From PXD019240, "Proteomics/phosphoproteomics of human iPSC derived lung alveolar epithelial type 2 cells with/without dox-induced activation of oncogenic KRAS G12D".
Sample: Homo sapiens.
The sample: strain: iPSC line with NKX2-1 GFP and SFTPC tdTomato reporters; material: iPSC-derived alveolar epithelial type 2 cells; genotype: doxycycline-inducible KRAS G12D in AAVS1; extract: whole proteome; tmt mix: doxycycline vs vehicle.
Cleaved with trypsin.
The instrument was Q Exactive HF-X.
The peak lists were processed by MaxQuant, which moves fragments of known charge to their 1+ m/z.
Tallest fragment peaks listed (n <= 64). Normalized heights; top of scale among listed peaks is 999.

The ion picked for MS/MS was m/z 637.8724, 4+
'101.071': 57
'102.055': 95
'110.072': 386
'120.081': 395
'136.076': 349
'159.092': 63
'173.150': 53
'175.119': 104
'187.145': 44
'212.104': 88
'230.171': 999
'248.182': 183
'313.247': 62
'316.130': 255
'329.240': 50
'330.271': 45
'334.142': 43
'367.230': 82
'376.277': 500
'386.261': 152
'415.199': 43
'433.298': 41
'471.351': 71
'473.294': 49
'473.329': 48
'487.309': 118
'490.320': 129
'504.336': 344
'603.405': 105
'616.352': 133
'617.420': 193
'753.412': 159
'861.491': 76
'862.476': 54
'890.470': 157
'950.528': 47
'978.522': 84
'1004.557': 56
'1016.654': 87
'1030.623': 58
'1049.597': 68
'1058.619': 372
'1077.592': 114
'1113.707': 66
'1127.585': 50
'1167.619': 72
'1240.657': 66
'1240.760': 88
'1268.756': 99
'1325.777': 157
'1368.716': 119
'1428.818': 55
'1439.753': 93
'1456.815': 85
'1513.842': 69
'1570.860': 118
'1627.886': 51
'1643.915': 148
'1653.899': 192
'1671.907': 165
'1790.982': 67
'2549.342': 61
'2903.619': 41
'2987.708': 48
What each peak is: y1 376.28, y2 504.34, y3 617.42, b1 367.23, b5 1058.62, b7 1268.76, b8 1325.78, b9 1456.82, b10 1513.84, b11 1570.86, b12 1671.91, y2-NH3 487.31, b12-H2O 1653.90, a5 1030.62, a7 1240.76, a9 1428.82, a12 1643.92, imm. Q 101.07, imm. H 110.07, imm. F 120.08, imm. Y 136.08, cleaved tag 230.17
Leading candidate: (+229.16)-HYGNK(+229.16)PIGMGGTFIIQK(+229.16)
Match confidence: 99%
Mods: a TMT 6/10/11-plex tag on the N-terminus, a TMT 6/10/11-plex tag on K5 and a TMT 6/10/11-plex tag on K17
Formula: C109[13C]12H193N26[15N]3O28S
Bond coverage: 11 of 16
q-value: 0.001
Protein: Ester hydrolase C11orf54 (C11orf54, Q9H0W9)
Residues: 195-211
Species: Homo sapiens
Observed mass: 2547.460 Da
Order not fixed by the main ion series: Y2-K5, P6-I7, F13-I14